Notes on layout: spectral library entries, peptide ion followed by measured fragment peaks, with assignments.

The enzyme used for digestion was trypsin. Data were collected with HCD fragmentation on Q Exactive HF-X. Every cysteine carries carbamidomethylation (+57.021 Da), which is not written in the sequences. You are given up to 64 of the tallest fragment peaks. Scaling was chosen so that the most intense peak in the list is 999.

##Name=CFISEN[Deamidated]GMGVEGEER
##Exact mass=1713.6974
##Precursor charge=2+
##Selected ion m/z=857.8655
mass	Height	annotation
308.111	999	b2
674.356	867
368.161	843
280.115	831	a2
240.101	669
1115.560	592
1294.537	568	y12
1228.643	548
423.230	491
1183.547	491
1044.520	428
1078.464	405	y10
421.196	361	b3
1330.623	341
552.272	339
120.083	338	F immonium
930.473	316
963.431	299	y9
258.111	292
940.460	288
213.162	277
101.073	273
185.167	272
1069.502	259
147.115	247
175.121	245	y1
802.415	233
129.068	227
386.172	226
1407.628	220	y13
812.395	209
665.362	209
389.187	206
1207.507	199	y11
1119.541	199
351.135	198
775.369	194	y7
490.224	193
488.258	178
1266.618	176
619.274	176	y5
720.838	176
840.422	169
276.162	166
270.185	162
258.147	150
515.230	148
102.057	142	E immonium
276.100	141
129.104	141
1458.672	134
257.128	132
758.321	125
217.102	119
212.105	117
393.203	117	a3
1242.611	114
873.451	114
136.077	113
839.430	110
248.142	107
981.501	107
147.078	106
375.240	103
//
Reliability: 99%

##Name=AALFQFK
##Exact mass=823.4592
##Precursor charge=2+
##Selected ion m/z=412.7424
mass	Height	annotation
569.316	999	y4
115.088	898	a2
682.401	829	y5
143.083	556	b2
294.185	469	y2
120.083	408	F immonium
276.138	270	int(FQ)
753.439	268	y6
157.136	253	int(AL-CO)
422.245	242	y3
405.219	226	y3-NH3
389.224	221	int(LFQ)
404.234	179	y3-H2O
233.168	172	int(LF-CO)
621.344	153
177.105	139
185.131	126	int(AL)
341.704	125	y5++
147.115	123	y1
129.104	108	y1-H2O
101.073	107	Q immonium
261.163	98	int(LF)
256.169	76	b3
262.123	72
640.354	70
562.347	62
463.277	56
211.147	54
541.284	53
276.174	51	y2-H2O
462.273	50
130.088	49	y1-NH3
349.187	48
165.105	45
711.392	42
248.142	42	int(FQ-CO)
536.293	37	int(LFQF)
205.100	36
561.344	35
423.206	35	int(FQF)
676.389	34
228.137	33
200.142	31
175.121	30
259.111	30
534.277	30
300.933	27
258.127	26
201.126	25
417.253	25
217.100	24
341.223	24
170.062	23
337.193	21
564.322	21
304.168	20
423.254	20
403.726	19
508.299	19
316.172	19
460.261	19	int(ALFQ)
281.128	18
159.094	18
665.377	17	y5-NH3
//
Reliability: 99%

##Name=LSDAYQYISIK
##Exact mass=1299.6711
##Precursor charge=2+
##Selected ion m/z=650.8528
mass	Height	annotation
914.510	999	y7
173.131	965	a2
1100.576	927	y9
347.233	841	y3
1187.611	830	y10
201.126	770	b2
316.154	690	b3
751.445	637	y6
309.185	600
623.385	589	y5
147.115	518	y1
985.548	512	y8
136.078	449	Y immonium
298.144	448	b3-H2O
129.104	401	y1-H2O
689.356	357
460.320	351	y4
274.105	302	int(SDA)
120.083	294
387.193	233	b4
292.133	220	int(YQ)
734.422	193	y6-NH3
130.088	192	y1-NH3
748.372	185
414.276	183
101.073	174	Q immonium
803.446	173
269.110	168
359.197	163	a4
155.120	161
183.115	146	b2-H2O
260.199	145	y2
104.055	143
597.323	135
802.439	131
641.258	130
618.317	124
203.069	122	int(SD)
823.378	115	b7-H2O
455.193	114
219.083	111
841.380	110	b7
300.930	109
522.265	108
437.170	105	int(SDAY)
159.079	104	int(DA-CO)
228.138	104
175.122	103
457.757	101	y7++
791.385	96
474.240	96
804.437	94
102.057	93
235.120	93
733.424	90
503.290	89
187.074	86	int(DA)
244.169	83
405.221	83	int(QYI)
526.237	81	int(AYQY)
132.079	81
478.199	81	int(DAYQ)
125.109	80
530.311	80
//
Reliability: 99%